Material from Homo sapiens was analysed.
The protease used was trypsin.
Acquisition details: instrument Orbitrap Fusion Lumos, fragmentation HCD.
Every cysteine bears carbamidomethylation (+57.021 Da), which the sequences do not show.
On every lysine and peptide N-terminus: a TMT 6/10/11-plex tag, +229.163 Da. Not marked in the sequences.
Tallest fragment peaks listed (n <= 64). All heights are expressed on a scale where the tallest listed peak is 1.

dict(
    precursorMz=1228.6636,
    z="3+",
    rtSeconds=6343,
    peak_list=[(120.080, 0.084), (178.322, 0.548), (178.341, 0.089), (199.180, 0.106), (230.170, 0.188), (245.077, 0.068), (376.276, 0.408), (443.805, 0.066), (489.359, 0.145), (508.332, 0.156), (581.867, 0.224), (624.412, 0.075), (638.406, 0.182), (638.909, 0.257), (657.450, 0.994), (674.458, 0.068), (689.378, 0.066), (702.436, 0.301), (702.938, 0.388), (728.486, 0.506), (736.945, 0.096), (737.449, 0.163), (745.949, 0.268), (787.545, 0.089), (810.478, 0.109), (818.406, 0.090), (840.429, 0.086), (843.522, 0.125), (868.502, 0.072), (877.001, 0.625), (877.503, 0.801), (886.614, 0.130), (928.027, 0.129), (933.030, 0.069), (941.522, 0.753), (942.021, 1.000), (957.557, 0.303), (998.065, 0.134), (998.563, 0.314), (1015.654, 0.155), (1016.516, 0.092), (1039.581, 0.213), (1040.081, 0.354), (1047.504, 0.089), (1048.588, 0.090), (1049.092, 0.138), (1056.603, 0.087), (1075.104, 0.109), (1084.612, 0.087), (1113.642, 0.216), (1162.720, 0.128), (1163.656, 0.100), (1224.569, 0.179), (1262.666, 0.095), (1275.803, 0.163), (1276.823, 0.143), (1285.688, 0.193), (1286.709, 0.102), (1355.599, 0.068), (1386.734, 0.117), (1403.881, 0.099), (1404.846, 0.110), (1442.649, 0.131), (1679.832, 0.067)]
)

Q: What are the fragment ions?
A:
376.276	y1
489.359	y2
657.450	y4
728.486	y5
843.522	y6
957.557	y7
1113.642	y9
1285.688	y11
1386.734	y12
674.458	b2
787.545	b3
886.614	b4
443.805	b4^2
1015.654	b5
508.332	b5^2
1162.720	b6
581.867	b6^2
1275.803	b7
638.406	b7^2
702.436	b8^2
745.949	b9^2
877.001	b11^2
941.522	b12^2
998.065	b13^2
1048.588	b14^2
736.945	b9-H2O^2
810.478	b10-H2O^2
1040.081	b14-NH3^2
1075.104	b15-H2O^2
245.077	int. DE
120.080	immonium F
230.170	tag ion
638.909	b7^2 13C
702.938	b8^2 13C
737.449	b9-H2O^2 13C
877.503	b11^2 13C
942.021	b12^2 13C
998.563	b13^2 13C
1049.092	b14^2 13C

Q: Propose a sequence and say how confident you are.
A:
1. SKIVEFLQSFDEITAMTGDGVNDAPALK (confidence 0.99)

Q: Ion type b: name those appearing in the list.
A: b2, b3, b4, b5, b6, b7, b8, b9, b11, b12, b13 and b14.

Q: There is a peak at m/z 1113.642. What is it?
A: m/z 1113.642 is due to y9, that is, the last 9 residues (GVNDAPALK), charge 1+.

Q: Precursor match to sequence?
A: Since the calculated m/z is 1228.6652, the error works out to -1.3 ppm.

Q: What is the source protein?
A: Sarcoplasmic/endoplasmic reticulum calcium ATPase 2 (ATP2A2, P16615), residues 684 to 711.